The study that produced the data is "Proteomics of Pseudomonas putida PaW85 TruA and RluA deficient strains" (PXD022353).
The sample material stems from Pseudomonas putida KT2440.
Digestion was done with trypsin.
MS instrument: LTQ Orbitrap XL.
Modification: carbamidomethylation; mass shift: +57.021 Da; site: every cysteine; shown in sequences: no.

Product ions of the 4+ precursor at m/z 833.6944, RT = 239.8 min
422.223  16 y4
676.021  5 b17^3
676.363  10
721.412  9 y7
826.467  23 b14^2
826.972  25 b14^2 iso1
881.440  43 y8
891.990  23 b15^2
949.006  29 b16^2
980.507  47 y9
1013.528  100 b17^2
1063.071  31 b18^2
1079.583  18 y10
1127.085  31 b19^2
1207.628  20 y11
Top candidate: LIDRPIRPLFPEGFMNEVQVVCTVVSTSK (0.90)
Modifications: only the fixed ones | Formula: C149H243N39O43S2 | Monoisotopic mass: 3330.7468 Da | Intensity explained: 98% | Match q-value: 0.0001 | Protein match: Polyribonucleotide nucleotidyltransferase (pnp, Q88DW0) | Protein positions: 94-122 | Observed mass: 3330.748 Da | Order not fixed by the main ion series: L1-F14, T23-V25, S26-K29